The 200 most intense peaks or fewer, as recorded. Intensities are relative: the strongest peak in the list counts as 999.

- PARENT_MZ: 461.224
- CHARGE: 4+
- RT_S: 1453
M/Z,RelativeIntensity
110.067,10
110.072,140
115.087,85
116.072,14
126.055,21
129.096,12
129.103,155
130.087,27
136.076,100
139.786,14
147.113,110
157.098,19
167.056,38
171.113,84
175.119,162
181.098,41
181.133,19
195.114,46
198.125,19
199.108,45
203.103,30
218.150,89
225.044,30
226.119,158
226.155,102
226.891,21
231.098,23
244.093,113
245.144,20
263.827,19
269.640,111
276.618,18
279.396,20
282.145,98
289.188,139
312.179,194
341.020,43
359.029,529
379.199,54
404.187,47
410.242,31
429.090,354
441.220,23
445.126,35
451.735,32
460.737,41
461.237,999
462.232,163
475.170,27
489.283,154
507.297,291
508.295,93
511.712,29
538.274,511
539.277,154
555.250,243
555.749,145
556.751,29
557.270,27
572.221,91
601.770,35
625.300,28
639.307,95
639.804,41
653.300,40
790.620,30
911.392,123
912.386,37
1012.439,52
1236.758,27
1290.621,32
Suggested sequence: KPPPSPQ(+0.98)PTEEDPEHR
Probability: 60%
Not ruled out: KPPPSPQPTEEDPEHR selected as M+1 (40%)
The 1 Da shift has two readings: isotope or deamidation.
Source protein: Protein OS-9 (OS9, Q13438)
Organism: Homo sapiens
Measured neutral mass: 1840.867 Da
Assignments, assuming the first: 538.274 is y4; 507.297 is b5; 555.250 is y9++; 312.179 is y2; 175.119 is y1; 539.277 is y4 13C; 489.283 is b5-H2O; 555.749 is y9++ 13C; 110.072 is imm. H; 911.392 is y7; 269.640 is y4++; 226.155 is b2; 282.145 is int. PPS; 572.221 is int. PTEED; 171.113 is int. PT-CO; 379.199 is int. PPPS; 1012.439 is y8; 195.114 is int. PP; 199.108 is int. PT; 181.098 is int. PT-H2O; 653.300 is y5; 203.103 is int. TE-CO; 475.170 is int. TEED; 231.098 is int. TE; 441.220 is y3; 245.144 is b5-H2O++

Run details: The specimen is from Homo sapiens. Digestion was done with trypsin. The fragmentation method was HCD.